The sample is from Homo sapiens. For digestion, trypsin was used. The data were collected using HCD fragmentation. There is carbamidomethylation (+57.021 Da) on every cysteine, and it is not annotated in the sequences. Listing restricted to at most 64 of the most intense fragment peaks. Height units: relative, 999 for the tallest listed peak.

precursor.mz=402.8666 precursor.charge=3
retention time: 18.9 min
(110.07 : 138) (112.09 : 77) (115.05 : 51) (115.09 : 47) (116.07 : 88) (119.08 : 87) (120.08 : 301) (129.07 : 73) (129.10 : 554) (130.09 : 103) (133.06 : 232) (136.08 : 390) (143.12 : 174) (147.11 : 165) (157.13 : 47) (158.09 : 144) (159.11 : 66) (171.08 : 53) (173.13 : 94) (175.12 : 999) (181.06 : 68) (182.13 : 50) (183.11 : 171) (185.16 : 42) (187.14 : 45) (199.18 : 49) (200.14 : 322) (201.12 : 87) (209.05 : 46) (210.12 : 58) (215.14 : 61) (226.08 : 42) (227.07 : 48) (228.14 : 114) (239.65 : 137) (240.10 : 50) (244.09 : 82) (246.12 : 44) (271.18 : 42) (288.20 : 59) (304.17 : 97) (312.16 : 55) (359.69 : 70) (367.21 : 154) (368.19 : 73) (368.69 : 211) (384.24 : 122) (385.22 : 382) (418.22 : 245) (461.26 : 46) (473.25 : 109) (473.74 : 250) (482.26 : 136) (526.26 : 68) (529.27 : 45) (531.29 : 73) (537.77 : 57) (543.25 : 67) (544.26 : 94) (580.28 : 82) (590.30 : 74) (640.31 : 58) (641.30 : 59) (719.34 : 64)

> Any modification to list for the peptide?
No modification to report.

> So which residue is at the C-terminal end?
It is arginine (R).

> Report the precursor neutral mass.
A neutral mass of 1205.578 Da follows from (m/z − 1.00728) × 3.

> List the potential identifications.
{"DQQVEEFRR": "99%"}

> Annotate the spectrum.
y1+ = 175.12, y3++ = 239.65, y4++ = 304.17, y5++ = 368.69, y6++ = 418.22, y7++ = 482.26, b2+ = 244.09, y1-NH3+ = 158.09, y3-NH3+ = 461.26, y5-NH3+ = 719.34, y5-H2O++ = 359.69, y7-H2O++ = 473.25, y7-NH3++ = 473.74, y8-NH3++ = 537.77, b2-H2O+ = 226.08, b2-NH3+ = 227.07, immonium R-NH3 = 112.09, immonium F = 120.08

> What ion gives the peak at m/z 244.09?
The annotation at m/z 244.09 is b2+, which stands for the first 2 residues (DQ), charge 1+.

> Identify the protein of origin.
Apolipoprotein A-IV (APOA4, P06727), residues 297 to 305.